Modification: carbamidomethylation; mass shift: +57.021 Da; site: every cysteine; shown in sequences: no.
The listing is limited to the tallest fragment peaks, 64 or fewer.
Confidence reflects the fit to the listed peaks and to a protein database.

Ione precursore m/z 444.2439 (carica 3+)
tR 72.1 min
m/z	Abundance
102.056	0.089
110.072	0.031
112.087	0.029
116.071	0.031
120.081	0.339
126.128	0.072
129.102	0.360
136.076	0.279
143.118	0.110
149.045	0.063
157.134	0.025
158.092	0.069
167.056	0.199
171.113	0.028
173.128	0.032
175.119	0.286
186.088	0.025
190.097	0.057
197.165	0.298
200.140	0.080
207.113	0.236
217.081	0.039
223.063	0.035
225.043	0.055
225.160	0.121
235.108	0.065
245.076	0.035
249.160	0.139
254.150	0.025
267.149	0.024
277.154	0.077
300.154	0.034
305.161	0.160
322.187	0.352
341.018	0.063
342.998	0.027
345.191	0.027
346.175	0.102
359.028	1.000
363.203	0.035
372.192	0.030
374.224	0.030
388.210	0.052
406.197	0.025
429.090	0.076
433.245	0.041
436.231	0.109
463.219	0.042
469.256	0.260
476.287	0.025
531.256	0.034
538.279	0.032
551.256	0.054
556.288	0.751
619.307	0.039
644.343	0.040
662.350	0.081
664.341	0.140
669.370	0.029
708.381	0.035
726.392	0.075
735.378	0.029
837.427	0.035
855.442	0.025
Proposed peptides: {"AKYLEGLSFFR": "99%"}
Modified residues: none
Chemical formula: C64H95N15O16
Theoretical neutral mass: 1329.7081 Da
Explained intensity: 55%
Cleavages seen: 9 of 10
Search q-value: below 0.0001
Source protein: Tetratricopeptide repeat protein (MXAN_2541, Q1D9B3)
Location: 303-313
Protein's organism: Myxococcus xanthus
Labelled peaks:
- imm. E, 102.056
- imm. R-NH3, 112.087
- imm. F, 120.081
- imm. Y, 136.076
- GL-CO internal, 143.118
- y1-NH3, 158.092
- GL internal, 171.113
- y1, 175.119
- b2, 200.140
- SF-CO internal, 207.113
- SF internal, 235.108
- YL-CO internal, 249.160
- YL internal, 277.154
- LEG internal, 300.154
- y2-NH3, 305.161
- y2, 322.187
- b3-H2O, 345.191
- b3-NH3, 346.175
- b3, 363.203
- YLE internal, 406.197
- YLEG internal, 463.219
- y3, 469.256
- b4, 476.287
- y4-H2O, 538.279
- y4, 556.288
- b6-H2O, 644.343
- b6, 662.350
- y5, 669.370
- y6-H2O, 708.381
- y6, 726.392
- y7-H2O, 837.427
- y7, 855.442

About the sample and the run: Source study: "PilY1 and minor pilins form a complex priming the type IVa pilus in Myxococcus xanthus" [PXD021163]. The sample was sourced from Myxococcus xanthus DK 1622. Sample details: strain: DK1622 derivative. The enzyme used for digestion was trypsin. Spectrometer: Q Exactive.